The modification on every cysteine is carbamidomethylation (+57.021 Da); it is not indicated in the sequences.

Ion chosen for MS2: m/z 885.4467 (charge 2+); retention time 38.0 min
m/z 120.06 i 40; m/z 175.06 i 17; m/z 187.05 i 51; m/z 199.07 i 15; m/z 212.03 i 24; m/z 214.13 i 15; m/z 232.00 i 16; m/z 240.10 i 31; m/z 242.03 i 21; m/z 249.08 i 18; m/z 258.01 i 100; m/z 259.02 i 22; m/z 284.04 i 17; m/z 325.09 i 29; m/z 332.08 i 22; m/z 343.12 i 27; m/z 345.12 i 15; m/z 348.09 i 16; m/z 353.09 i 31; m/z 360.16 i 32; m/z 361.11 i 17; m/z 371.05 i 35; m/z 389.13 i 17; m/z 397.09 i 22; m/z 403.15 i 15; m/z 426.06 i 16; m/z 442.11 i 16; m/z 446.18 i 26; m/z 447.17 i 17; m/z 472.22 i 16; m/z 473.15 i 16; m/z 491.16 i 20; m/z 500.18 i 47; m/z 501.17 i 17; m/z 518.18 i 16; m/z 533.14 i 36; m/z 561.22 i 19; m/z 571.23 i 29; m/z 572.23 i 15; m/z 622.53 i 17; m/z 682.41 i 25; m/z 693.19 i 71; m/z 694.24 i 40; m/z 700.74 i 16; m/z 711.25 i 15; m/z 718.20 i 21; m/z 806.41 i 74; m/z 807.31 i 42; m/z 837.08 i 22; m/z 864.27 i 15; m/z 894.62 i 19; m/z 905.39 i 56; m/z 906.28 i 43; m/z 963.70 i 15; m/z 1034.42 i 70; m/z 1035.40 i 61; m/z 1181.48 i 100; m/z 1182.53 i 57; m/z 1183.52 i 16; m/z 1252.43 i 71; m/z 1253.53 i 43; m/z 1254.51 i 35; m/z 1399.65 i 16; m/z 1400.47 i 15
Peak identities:
* 258.01 = b_3
* 1181.48 = y_10
* 806.41 = y_7
* 693.19 = y_6
* 1252.43 = y_11
* 1034.42 = y_9
* 1182.53 = y_10 M+1
* 905.39 = y_8
* 187.05 = b_2
* 500.18 = b_5-H2O
* 1253.53 = y_11 M+1
* 807.31 = y_7 M+1
* 694.24 = y_6 M+1
* 120.06 = imm F
* 533.14 = y_5
* 371.05 = b_4
* 353.09 = b_4-H2O
* 571.23 = b_6-H2O
* 343.12 = a_4
* 446.18 = y_4
* 718.20 = b_7-H2O
* 561.22 = a_6
* 175.06 = y_1
* 501.17 = b_5-H2O M+1
* 1399.65 = y_12
* 232.00 = y_2
* 700.74 = y_12^2
* 518.18 = b_5
* 1400.47 = y_12 M+1
* 345.12 = y_3
Interpretation: EGALFAFEVLCSTLGR (99%)
Mods: only the fixed ones; Molecular formula: C79H124N20O24S; Share of listed intensity explained: 62%; From protein: Lethal (3) 80Fj, isoform A (l(3)80Fj, Q7PLL6); Protein positions: 1394-1409; Species: Drosophila melanogaster; Measured neutral mass: 1768.879 Da

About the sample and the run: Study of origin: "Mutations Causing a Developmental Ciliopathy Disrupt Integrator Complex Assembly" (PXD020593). Species in the dataset: Drosophila melanogaster and Homo sapiens. The proteins had been digested by trypsin. The measurements were made on Orbitrap Fusion. Low-resolution MS/MS; allow 0.5 m/z on fragment masses.